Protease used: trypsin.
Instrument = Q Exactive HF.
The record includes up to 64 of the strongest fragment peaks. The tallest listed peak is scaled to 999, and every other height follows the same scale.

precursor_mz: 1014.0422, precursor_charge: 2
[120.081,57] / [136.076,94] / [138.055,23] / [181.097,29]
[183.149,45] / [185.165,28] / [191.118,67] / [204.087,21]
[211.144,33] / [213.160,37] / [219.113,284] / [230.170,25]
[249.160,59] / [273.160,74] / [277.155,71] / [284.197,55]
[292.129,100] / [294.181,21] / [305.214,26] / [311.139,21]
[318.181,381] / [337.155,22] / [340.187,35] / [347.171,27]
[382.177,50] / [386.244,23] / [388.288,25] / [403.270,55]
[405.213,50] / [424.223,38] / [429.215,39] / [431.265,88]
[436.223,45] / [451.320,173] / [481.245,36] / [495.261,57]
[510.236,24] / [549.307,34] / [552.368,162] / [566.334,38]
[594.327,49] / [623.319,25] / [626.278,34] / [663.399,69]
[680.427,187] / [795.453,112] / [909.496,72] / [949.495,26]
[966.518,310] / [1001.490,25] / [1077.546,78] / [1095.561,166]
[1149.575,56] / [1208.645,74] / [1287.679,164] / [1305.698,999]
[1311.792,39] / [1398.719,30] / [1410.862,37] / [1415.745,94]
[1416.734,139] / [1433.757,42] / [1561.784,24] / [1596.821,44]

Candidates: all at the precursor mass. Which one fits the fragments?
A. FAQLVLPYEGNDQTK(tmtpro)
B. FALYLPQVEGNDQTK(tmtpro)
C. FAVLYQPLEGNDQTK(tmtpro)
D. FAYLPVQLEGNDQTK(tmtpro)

C fits best. b and y ions with a match: 9 for A, 9 for B, 15 for C and 11 for D.

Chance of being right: 99%
Explained peaks: 451.32 = y1 | 552.37 = y2 | 680.43 = y3 | 795.45 = y4 | 909.50 = y5 | 966.52 = y6 | 1095.56 = y7 | 1208.65 = y8 | 1305.70 = y9 | 1433.76 = y10 | 1596.82 = y11 | 219.11 = b2 | 318.18 = b3 | 431.27 = b4 | 594.33 = b5 | 663.40 = y3-NH3 | 949.50 = y6-NH3 | 1077.55 = y7-H2O | 1287.68 = y9-H2O | 1415.75 = y10-H2O | 1416.73 = y10-NH3 | 191.12 = a2 | 403.27 = a4 | 566.33 = a5 | 183.15 = int PL-CO | 185.17 = int VL-CO | 211.14 = int PL | 213.16 = int VL | 249.16 = int LY-CO | 277.16 = int LY | 284.20 = int AVL | 292.13 = int YQ | 340.19 = int PLE | 405.21 = int LYQ | 626.28 = int PLEGND | 120.08 = F immonium | 136.08 = Y immonium | 305.21 = whole tag